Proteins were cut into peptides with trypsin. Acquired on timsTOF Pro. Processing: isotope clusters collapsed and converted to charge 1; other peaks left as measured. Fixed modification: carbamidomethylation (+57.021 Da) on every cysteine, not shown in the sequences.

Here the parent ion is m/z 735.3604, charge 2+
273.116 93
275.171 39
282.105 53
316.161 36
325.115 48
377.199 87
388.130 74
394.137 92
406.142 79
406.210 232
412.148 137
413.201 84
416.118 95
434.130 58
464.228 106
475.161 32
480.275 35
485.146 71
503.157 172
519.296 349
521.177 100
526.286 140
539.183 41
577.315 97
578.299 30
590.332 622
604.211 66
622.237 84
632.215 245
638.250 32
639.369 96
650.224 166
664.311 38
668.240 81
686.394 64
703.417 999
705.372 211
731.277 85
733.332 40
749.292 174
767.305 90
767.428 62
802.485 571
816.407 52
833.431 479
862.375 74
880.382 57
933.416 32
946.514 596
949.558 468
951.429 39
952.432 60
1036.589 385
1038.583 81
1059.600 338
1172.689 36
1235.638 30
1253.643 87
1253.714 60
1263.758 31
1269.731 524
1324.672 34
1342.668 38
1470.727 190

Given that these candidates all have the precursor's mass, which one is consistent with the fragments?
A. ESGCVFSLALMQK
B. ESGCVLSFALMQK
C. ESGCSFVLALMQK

C, which is ESGCSFVLALMQK. Matching b and y ions: 11 for A, 10 for B and 14 for C.

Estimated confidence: 0.99
What each peak is:
ion	m/z
y2	275.171
a4	406.142
y3	406.210
b4-H2O	416.118
b4	434.130
b5-H2O	503.157
y4	519.296
y5	590.332
b6-H2O	650.224
b6	668.240
y6-NH3	686.394
y6	703.417
b7-H2O	749.292
b7	767.305
y7	802.485
b8-H2O	862.375
b8	880.382
b9-H2O	933.416
y8	949.558
b9	951.429
y9	1036.589
y11-H2O	1235.638
y11	1253.643